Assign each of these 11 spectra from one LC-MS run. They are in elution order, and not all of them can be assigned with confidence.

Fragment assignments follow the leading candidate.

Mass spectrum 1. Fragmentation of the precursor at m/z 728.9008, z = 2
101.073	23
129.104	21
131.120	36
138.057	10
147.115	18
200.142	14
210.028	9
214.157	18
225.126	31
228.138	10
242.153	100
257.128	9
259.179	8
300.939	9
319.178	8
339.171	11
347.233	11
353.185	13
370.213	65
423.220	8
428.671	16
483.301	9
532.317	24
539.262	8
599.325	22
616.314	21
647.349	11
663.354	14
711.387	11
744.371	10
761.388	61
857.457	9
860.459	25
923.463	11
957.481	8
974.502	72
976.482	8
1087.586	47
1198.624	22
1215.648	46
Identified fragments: 147.12 [y1] | 347.23 [y3] | 532.32 [y5] | 647.35 [y6] | 761.39 [y7] | 860.46 [y8] | 974.50 [y9] | 1087.59 [y10] | 1215.65 [y11] | 242.15 [b2] | 370.21 [b3] | 483.30 [b4] | 129.10 [y1-H2O] | 957.48 [y9-NH3] | 1198.62 [y11-NH3] | 599.33 [y11-H2O++] | 663.35 [y12-H2O++] | 225.13 [b2-NH3] | 353.19 [b3-NH3] | 214.16 [a2] | 200.14 [internal-IN-CO] | 228.14 [internal-IN] | 257.13 [internal-QQ] | 101.07 [imm Q]
Interpretation: LQQINVNN[+0.9840]GQTVK - 98%
Formula: C61H105N19O22
Calculated monoisotopic mass: 1455.7682 Da
Protein match: Biotin/lipoyl-binding protein (KII88_04100, A0AB35FYM3)

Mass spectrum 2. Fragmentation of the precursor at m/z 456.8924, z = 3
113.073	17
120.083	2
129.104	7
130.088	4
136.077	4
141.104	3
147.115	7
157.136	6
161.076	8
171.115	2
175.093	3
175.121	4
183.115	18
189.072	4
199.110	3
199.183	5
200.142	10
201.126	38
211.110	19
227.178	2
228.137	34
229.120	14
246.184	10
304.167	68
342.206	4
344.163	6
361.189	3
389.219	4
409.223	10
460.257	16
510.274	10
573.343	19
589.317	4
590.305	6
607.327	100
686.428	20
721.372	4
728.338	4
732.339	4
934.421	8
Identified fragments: 147.12 [y1] | 246.18 [y2] | 590.31 [y10++] | 189.07 [b2] | 130.09 [y1-NH3] | 161.08 [a2] | 136.08 [imm Y]
Interpretation: GMAMEYRPADVK as its M+1 isotope - 30%

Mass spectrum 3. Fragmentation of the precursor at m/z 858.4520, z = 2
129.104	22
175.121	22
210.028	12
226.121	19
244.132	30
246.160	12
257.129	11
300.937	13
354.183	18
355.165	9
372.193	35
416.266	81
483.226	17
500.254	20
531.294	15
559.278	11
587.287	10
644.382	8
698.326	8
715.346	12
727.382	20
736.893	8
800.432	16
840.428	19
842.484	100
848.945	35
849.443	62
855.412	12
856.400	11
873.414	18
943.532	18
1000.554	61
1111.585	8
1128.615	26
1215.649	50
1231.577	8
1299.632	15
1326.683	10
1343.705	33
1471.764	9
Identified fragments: 175.12 [y1] | 246.16 [y2] | 416.27 [y4] | 531.29 [y5] | 644.38 [y6] | 842.48 [y8] | 943.53 [y9] | 1000.55 [y10] | 1128.62 [y11] | 1215.65 [y12] | 1343.71 [y13] | 1471.76 [y14] | 800.43 [y15++] | 244.13 [b2] | 372.19 [b3] | 500.25 [b4] | 587.29 [b5] | 715.35 [b6] | 873.41 [b8] | 1299.63 [b12] | 1111.59 [y11-NH3] | 1326.68 [y13-NH3] | 727.38 [y14-H2O++] | 226.12 [b2-H2O] | 354.18 [b3-H2O] | 355.17 [b3-NH3] | 483.23 [b4-NH3] | 698.33 [b6-NH3] | 855.41 [b8-H2O] | 848.95 [precursor-H2O++] | 849.44 [precursor-NH3++] | 257.13 [internal-QQ]
Interpretation: DKQQSQGTPTLDGLAR as its M+1 isotope - 99%
Formula: C70H119N23O27
Calculated monoisotopic mass: 1713.8646 Da
Protein match: ATP-dependent Clp protease ATP-binding subunit (KII88_06655, A0AB35FZZ1)

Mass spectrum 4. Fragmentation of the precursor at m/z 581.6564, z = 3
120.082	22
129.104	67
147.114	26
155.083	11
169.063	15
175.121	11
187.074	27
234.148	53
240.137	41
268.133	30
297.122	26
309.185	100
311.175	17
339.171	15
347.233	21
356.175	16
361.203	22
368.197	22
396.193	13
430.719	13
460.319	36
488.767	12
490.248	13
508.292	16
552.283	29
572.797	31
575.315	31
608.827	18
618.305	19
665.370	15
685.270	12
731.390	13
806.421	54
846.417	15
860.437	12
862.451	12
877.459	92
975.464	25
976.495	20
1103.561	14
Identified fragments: 175.12 [y1] | 361.20 [y2] | 490.25 [y3] | 618.31 [y4] | 731.39 [y5] | 846.42 [y6] | 975.46 [y7] | 1103.56 [y8] | 552.28 [y8++] | 608.83 [y9++] | 665.37 [y10++] | 297.12 [b3-NH3] | 396.19 [b4-NH3] | 508.29 [b5-H2O] | 575.32 [precursor-H2O+++]
Interpretation: QANVIIKEDLQEWR as its M+1 isotope - 99%
Formula: C77H124N22O24
Calculated monoisotopic mass: 1740.9159 Da
Protein match: Adenylosuccinate lyase (purB, A0AB35FYQ4)

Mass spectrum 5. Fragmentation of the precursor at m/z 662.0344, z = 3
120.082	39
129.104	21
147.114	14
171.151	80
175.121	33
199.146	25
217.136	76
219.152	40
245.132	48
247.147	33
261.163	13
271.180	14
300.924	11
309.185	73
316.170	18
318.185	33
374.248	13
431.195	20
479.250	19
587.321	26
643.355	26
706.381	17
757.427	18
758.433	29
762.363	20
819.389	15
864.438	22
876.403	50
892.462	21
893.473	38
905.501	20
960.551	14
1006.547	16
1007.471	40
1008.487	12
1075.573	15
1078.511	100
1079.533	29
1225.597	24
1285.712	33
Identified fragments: 147.11 [y1] | 960.55 [y9] | 1075.57 [y10] | 1285.71 [y12] | 643.36 [y12++] | 893.47 [y17++] | 199.15 [b2] | 129.10 [y1-H2O] | 171.15 [a2]
Interpretation: VVN[+0.9840]SLGQPIDGLGEIKTDK - 80%; VVNSLGQ[+0.9840]PIDGLGEIKTDK - 5%

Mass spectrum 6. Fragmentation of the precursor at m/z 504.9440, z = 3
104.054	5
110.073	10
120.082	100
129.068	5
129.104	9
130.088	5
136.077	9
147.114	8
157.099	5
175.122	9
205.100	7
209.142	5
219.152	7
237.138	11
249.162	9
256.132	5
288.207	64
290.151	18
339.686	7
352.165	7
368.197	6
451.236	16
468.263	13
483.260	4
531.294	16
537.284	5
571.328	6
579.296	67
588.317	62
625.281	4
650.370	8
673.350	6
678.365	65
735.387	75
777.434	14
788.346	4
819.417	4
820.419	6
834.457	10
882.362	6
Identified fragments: 175.12 [y1] | 288.21 [y2] | 531.29 [y5] | 588.32 [y6] | 735.39 [y7] | 368.20 [y7++] | 834.46 [y8] | 237.14 [b2] | 352.17 [b3] | 451.24 [b4] | 579.30 [b5] | 290.15 [b5++] | 678.37 [b6] | 339.69 [b6++] | 777.43 [b7] | 209.14 [a2] | 650.37 [a6] | 129.07 [internal-GA] | 205.10 [internal-FG] | 110.07 [imm H] | 120.08 [imm F]
Interpretation: HVDVQVVFGGADIR as its M+1 isotope - 99%
Formula: C67H106N20O20
Calculated monoisotopic mass: 1510.7892 Da

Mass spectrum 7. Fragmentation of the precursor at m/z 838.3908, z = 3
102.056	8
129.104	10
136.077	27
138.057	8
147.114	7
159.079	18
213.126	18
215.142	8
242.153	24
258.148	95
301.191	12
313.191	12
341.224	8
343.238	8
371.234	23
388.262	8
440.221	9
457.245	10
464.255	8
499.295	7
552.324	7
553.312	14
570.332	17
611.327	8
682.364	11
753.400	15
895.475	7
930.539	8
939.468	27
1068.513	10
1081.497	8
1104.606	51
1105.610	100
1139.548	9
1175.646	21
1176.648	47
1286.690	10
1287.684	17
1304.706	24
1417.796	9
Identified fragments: 147.11 [y1] | 301.19 [y3] | 464.26 [y4] | 611.33 [y5] | 682.36 [y6] | 753.40 [y7] | 939.47 [y9] | 1068.51 [y10] | 1139.55 [y11] | 1081.50 [b9] | 129.10 [y1-H2O] | 102.06 [imm E] | 136.08 [imm Y]
Interpretation: AM[+15.9949]DDLKLDYYEAEGEAAFYGPK as its M+1 isotope - 90%
Formula: C113H162N24O39S
Calculated monoisotopic mass: 2511.1152 Da

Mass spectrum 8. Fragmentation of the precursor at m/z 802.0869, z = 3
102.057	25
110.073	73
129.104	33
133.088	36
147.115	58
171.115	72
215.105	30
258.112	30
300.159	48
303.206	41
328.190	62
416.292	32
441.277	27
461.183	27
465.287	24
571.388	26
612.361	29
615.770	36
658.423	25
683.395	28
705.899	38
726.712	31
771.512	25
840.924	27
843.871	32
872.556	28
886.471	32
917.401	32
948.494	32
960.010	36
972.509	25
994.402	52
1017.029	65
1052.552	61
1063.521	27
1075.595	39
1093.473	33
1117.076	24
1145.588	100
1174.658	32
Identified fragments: 147.12 [y1] | 303.21 [y3] | 416.29 [y4] | 658.42 [y6] | 771.51 [y7] | 872.56 [y8] | 886.47 [y16++] | 960.01 [y17++] | 1017.03 [y18++] | 1052.55 [y19++] | 1117.08 [y20++] | 1145.59 [y21++] | 171.12 [b2] | 300.16 [b3] | 129.10 [y1-H2O] | 258.11 [internal-GEA] | 102.06 [imm E]
Interpretation: IGEANFDRLGNDNDTLEILGVK as its M+1 isotope - 99%
Formula: C103H167N29O37
Calculated monoisotopic mass: 2402.2078 Da
Protein match: HPr kinase/phosphorylase (hprK, A0AB35FYP4)

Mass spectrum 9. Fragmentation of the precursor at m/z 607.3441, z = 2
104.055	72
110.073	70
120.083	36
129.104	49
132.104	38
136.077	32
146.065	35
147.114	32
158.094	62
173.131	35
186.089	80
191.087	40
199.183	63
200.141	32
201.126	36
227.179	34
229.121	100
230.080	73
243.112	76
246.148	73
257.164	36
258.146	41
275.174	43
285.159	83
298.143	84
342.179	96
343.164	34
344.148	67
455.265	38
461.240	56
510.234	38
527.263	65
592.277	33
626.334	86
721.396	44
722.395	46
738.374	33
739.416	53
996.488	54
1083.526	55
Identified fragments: 132.10 [y1] | 246.15 [y2] | 186.09 [b2] | 285.16 [b3] | 527.26 [b5] | 626.33 [b6] | 739.42 [b7] | 229.12 [y2-NH3] | 343.16 [y3-H2O] | 344.15 [y3-NH3] | 510.23 [b5-NH3] | 722.40 [b7-NH3] | 158.09 [a2] | 257.16 [a3] | 199.18 [internal-II-CO] | 227.18 [internal-II] | 230.08 [internal-DN] | 243.11 [internal-NQ] | 342.18 [internal-VNQ] | 455.27 [internal-NQVI]
Interpretation: NAVNQVIIDNI as its M+1 isotope - 99%
Formula: C52H89N15O18
Calculated monoisotopic mass: 1211.6510 Da
Protein match: Aminopeptidase (KII88_07135, A0AB35G084)

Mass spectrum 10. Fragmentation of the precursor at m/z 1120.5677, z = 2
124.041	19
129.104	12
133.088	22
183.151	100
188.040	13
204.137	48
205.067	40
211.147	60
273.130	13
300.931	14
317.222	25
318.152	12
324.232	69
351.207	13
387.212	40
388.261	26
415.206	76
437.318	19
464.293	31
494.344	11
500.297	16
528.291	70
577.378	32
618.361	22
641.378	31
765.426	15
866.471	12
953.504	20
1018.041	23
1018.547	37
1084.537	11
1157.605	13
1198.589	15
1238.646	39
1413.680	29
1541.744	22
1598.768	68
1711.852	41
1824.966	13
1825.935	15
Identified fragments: 204.14 [y2] | 317.22 [y3] | 388.26 [y4] | 765.43 [y7] | 866.47 [y8] | 953.50 [y9] | 1198.59 [y11] | 1413.68 [y13] | 1541.74 [y15] | 1598.77 [y16] | 1711.85 [y17] | 1018.04 [y20++] | 205.07 [b2] | 415.21 [b4] | 528.29 [b5] | 641.38 [b6] | 129.10 [y1-H2O] | 351.21 [b4-CH4SO] | 464.29 [b5-CH4SO] | 577.38 [b6-CH4SO] | 387.21 [a4] | 500.30 [a5] | 183.15 [internal-PI-CO] | 211.15 [internal-PI] | 324.23 [internal-PII] | 437.32 [internal-PIIL] | 494.34 [internal-PIILG] | 1018.55 [y20++ isotope]
Interpretation: GM[+15.9949]PIILGGASQNMSTFTEAIGK as its M+1 isotope - 99%
Formula: C96H159N25O32S2
Calculated monoisotopic mass: 2238.1024 Da

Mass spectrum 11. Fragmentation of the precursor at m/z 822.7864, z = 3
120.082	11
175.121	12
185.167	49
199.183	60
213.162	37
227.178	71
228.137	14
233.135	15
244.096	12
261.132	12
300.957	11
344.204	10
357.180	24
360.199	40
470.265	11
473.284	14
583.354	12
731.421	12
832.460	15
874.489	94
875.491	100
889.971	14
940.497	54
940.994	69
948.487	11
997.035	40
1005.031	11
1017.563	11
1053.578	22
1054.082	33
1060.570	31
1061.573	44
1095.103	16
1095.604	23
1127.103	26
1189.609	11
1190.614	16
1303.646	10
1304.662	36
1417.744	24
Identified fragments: 175.12 [y1] | 731.42 [y12++] | 832.46 [y14++] | 889.97 [y15++] | 940.50 [y16++] | 997.04 [y17++] | 1053.58 [y18++] | 1127.10 [y19++] | 213.16 [b2] | 360.20 [b3] | 473.28 [b4] | 1095.10 [y19-CH4SO++] | 185.17 [a2] | 120.08 [imm F] | 940.99 [y16++ isotope] | 1054.08 [y18++ isotope] | 1095.60 [y19-CH4SO++ isotope]
Interpretation: LVM[+15.9949]LLTDSDTIRDVLLFPTMR as its M+1 isotope - 90%
Formula: C109H185N27O33S2
Calculated monoisotopic mass: 2464.3070 Da

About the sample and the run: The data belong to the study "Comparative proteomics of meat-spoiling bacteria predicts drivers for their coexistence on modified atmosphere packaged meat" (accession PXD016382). Conditions of this sample: material: bacterial cells; medium: meat simulation medium; time: exponential growth phase. Protease used: trypsin. For these measurements the instrument was Q Exactive HF-X and fragmentation was done by HCD.